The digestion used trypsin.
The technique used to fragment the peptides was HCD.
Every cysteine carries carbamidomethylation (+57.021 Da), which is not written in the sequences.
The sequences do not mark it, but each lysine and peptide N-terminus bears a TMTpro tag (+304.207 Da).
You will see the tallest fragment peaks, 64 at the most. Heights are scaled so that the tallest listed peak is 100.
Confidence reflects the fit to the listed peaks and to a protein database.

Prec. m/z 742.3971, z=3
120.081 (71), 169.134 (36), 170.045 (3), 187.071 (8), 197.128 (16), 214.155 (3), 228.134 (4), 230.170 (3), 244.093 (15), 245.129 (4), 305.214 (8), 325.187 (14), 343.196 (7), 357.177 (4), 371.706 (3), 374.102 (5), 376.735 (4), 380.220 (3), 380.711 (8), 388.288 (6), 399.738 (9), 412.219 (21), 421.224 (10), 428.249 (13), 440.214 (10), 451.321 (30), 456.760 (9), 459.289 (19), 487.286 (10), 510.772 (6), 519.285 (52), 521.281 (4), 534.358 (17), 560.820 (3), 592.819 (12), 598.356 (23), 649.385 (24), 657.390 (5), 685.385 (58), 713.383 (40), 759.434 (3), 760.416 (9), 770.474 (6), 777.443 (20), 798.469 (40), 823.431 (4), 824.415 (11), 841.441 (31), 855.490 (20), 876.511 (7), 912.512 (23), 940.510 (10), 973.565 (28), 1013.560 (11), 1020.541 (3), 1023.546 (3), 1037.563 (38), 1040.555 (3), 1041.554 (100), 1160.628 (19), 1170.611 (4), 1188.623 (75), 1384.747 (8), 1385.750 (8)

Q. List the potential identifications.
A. PGPELGGEFPVQDM[Oxidation]K - 0.99

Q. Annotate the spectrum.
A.
451.32,y1
598.36,y2
713.38,y3
841.44,y4
421.22,y4++
940.51,y5
1037.56,y6
519.29,y6++
592.82,y7++
459.29,b2
685.39,b4
798.47,b5
855.49,b6
912.51,b7
1041.55,b8
1188.62,b9
1384.75,b11
534.36,y2-CH4SO
649.39,y3-CH4SO
777.44,y4-CH4SO
823.43,y4-H2O
824.42,y4-NH3
412.22,y4-H2O++
876.51,y5-CH4SO
973.57,y6-CH4SO
1020.54,y6-NH3
487.29,y6-CH4SO++
510.77,y6-NH3++
560.82,y7-CH4SO++
1023.55,b8-H2O
1170.61,b9-H2O
657.39,a4
770.47,a5
1013.56,a8
1160.63,a9
169.13,int(PV-CO)
187.07,int(GE)
197.13,int(PV)
228.13,int(VQ)
244.09,int(QD)
245.13,int(FP)
325.19,int(PVQ)
357.18,int(ELGG)
440.21,int(PVQD)
120.08,imm F
305.21,whole tag
1385.75,b11 isotope